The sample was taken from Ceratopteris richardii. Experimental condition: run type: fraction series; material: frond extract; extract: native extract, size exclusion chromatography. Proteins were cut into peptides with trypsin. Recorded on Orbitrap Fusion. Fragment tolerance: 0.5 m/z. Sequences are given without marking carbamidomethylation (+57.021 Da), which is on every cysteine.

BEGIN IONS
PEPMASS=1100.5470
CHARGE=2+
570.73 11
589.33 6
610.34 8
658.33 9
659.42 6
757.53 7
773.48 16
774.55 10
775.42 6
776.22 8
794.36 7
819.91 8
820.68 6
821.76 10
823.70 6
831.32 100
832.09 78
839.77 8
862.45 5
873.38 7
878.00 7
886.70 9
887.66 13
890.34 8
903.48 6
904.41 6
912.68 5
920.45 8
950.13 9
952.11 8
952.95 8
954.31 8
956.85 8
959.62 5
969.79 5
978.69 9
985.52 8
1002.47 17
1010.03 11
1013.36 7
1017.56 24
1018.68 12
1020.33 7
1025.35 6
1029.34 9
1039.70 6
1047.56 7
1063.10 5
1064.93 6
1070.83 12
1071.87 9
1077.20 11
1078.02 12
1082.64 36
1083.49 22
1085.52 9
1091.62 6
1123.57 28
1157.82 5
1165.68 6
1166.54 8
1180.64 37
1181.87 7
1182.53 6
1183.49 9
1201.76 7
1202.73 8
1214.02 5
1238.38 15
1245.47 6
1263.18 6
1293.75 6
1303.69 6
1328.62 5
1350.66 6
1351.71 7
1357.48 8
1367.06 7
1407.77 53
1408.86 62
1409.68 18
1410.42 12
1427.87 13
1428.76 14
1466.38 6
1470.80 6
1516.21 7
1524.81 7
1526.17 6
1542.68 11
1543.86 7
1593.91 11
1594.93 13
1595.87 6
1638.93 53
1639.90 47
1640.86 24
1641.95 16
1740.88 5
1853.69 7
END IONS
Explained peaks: 658.33 [y6], 773.48 [y7 +D], 886.70 [y8 +L], 1017.56 [y9 +M], 1180.64 [y10 +Y], 1293.75 [y11 +L], 1407.77 [y13 +GG], 1593.91 [y15 +SV], 1740.88 [y16 +F], 978.69 [y18(2+) +NT], 1183.49 [b11], 1542.68 [b14 +MLD], 589.33 [b5-18], 890.34 [b9-17], 1002.47 [b10-18], 1165.68 [b11-18], 1166.54 [b11-17], 1524.81 [b14-18], 1091.62 [parent-18(2+)], 774.55 [y7 M+1], 1018.68 [y9 M+1], 1543.86 [b14 M+1], 1594.93 [y15 M+1]
Best candidate: DENTFSVGGLYMLDPLTTVK
Confidence: almost certain, 99%
PTMs: none; Theoretical neutral mass: 2199.0769 Da; Explained intensity: 23%; Cleavages seen: 10 of 19; Measured neutral mass: 2199.079 Da; Order taken from the database: D1-E2, N3-T4, S6-V7, P15-K20